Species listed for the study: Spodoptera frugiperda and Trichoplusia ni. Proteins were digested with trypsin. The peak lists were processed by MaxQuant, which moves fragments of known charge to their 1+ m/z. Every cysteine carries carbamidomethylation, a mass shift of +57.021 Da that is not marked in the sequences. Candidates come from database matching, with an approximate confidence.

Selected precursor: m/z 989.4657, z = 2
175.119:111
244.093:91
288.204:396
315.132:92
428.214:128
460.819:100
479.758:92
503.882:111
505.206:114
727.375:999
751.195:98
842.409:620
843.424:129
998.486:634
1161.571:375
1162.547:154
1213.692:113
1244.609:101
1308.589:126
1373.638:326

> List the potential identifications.
1. IAQDLEM[Oxidation]YGVN[Deamidated]YFEIR - secure

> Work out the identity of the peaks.
175.119,y1+
244.093,internal-QD
288.204,y2+
315.132,internal-AQD
428.214,b4+
727.375,y5+
842.409,y6+
998.486,y8+
1161.571,y9+
1308.589,y10+
1373.638,y11-CH4SO+

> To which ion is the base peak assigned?
m/z 727.375, ion y5+, the last 5 residues (YFEIR), charge 1+.

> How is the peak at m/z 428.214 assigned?
m/z 428.214 is b4+: the first 4 residues (IAQD), charge 1+.

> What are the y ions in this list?
y1, y2, y5, y6, y8, y9 and y10.

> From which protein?
Moesin/ezrin/radixin homolog 1 (LOC118268601, A0A9R0EC60, Spodoptera frugiperda), residues 212 to 227; number of other genes with the same peptide: 3.